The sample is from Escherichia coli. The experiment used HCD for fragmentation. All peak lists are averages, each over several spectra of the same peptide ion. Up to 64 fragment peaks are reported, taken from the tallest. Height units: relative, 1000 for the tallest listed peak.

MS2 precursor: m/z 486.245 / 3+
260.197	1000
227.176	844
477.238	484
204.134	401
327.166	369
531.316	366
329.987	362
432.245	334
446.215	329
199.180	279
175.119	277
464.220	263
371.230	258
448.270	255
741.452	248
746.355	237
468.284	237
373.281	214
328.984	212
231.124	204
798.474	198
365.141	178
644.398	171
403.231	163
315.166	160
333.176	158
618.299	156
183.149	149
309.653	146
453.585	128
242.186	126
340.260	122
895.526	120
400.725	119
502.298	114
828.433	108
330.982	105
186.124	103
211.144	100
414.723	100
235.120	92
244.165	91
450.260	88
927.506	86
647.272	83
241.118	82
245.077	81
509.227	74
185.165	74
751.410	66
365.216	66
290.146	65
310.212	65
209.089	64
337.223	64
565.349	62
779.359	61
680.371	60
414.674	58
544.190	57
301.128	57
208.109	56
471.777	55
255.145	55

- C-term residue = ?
  Residue: lysine (K).

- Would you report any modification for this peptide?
  Yes, the peptide is modified: phosphorylation on S1.

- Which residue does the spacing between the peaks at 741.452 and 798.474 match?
  Gap of 57.022 observed, consistent with residue mass 57.021 for glycine (G).

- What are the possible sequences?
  {"S(+79.97)EKHPGPLVVEGK": "firm"}

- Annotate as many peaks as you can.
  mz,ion
186.124,y2-H2O
204.134,y2
309.653,b6-H3PO4^2
310.212,int. PLV
315.166,y3-H2O
327.166,b3-H3PO4
333.176,y3
365.216,int. PGPL
371.230,y7^2
414.723,b8-H3PO4^2
432.245,y4
448.270,y9^2
453.585,prec-H3PO4^3
464.220,b4-H3PO4
531.316,y5
544.190,b4-H2O
618.299,b6-H3PO4
644.398,y6
741.452,y7
798.474,y8
828.433,b8-H3PO4
895.526,y9
927.506,b9-H3PO4

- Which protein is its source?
  Sulfite reductase [NADPH] hemoprotein beta-component (cysI, P17846), residues 2 to 14.

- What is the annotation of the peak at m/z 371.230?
  Ion: y7^2. m/z: 371.230. Corresponds to the last 7 residues (PLVVEGK), charge 2+.